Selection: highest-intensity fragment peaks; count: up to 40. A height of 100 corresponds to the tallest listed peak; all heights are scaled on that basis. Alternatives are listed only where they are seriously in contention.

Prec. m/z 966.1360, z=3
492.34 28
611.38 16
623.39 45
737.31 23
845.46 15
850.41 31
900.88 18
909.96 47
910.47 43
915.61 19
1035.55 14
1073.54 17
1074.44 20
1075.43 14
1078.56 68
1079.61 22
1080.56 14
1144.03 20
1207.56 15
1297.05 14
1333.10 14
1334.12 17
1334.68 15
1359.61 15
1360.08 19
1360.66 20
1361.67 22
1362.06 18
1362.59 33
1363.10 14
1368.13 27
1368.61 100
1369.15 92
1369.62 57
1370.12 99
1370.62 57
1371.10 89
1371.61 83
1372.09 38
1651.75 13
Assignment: [TMTpro]-SESELIDELSEDFDRSEC[Carbamidomethyl]K[TMTpro] (prob. 0.99)
Mods: a TMTpro tag on the N-terminus, carbamidomethylation on C18 and a TMTpro tag on K19
Formula: C109[13C]14H196N26[15N]4O47S
Monoisotopic mass: 2895.3941 Da
Mass error: -2.7 ppm
Cleavages seen: 9 of 18
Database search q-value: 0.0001
Protein match: Calpastatin (CAST, P20810)
Taxon: Homo sapiens
Stretches of unproven order: S1-E4, I6-D7, L9-E11, F13-D14, S16-E17, C18-K19
Fragment assignments:
* 492.34 = y5^2+
* 611.38 = y2
* 623.39 = y7^2+
* 737.31 = b4
* 845.46 = y11^2+
* 850.41 = b5
* 900.88 = y12-H2O^2+
* 909.96 = y12^2+
* 1035.55 = b15^2+
* 1078.56 = b7
* 1079.61 = b7 isotope
* 1207.56 = b8
* 1360.66 = y8
* 1361.67 = y8 isotope
* 1651.75 = b12

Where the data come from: Species of origin: Homo sapiens. Sample details: material: cultured cells; mixed conditions: mesothelioma patient-derived cell lines 7T, 8T, 13T and healthy primary control cells. The enzyme used for digestion was trypsin. Instrument: Orbitrap Fusion Lumos; fragmentation: CID. The fragment scans are low resolution (about ±0.5 m/z).